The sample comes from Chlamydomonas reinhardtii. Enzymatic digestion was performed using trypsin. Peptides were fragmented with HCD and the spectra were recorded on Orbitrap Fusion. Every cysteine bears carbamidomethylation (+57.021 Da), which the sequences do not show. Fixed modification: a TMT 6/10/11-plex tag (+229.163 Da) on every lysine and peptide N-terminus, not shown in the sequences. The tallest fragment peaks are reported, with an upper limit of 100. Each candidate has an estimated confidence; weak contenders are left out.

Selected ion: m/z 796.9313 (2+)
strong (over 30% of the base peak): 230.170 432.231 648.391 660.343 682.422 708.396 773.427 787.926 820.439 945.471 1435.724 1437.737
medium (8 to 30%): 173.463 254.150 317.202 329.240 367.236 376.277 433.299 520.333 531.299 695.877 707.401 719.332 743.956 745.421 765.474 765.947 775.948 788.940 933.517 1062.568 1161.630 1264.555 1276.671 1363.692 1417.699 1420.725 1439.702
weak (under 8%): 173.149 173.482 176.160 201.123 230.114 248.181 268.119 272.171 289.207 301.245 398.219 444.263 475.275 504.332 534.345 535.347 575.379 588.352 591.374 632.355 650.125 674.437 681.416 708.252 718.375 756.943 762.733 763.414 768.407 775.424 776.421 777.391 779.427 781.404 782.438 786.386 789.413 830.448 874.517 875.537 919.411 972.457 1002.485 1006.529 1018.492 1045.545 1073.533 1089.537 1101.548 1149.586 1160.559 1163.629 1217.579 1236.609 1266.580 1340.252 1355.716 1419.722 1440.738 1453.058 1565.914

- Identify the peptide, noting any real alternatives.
  SDVEIGN(deam)GASGK
Chance of being right: 0.99

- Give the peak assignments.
  - 230.170: intact tag
- 648.391: y5
- 945.471: b7
- 660.343: b4
- 820.439: y7
- 432.231: b2
- 787.926: parent-H2O++
- 773.427: b5
- 1161.630: y10
- 933.517: y8
- 1062.568: y9
- 376.277: y1
- 531.299: b3
- 520.333: y3
- 317.202: b1
- 433.299: y2
- 1276.671: y11
- 1073.533: b9
- 763.414: y6
- 1160.559: b10
- 830.448: b6
- 1002.485: b8
- 1217.579: b11
- 289.207: a1
- 591.374: y4
- 1045.545: y9-NH3

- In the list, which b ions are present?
  b1, b2, b3, b4, b5, b6, b7, b8, b9, b10 and b11.

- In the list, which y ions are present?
  y1, y2, y3, y4, y5, y6, y7, y8, y9, y10 and y11.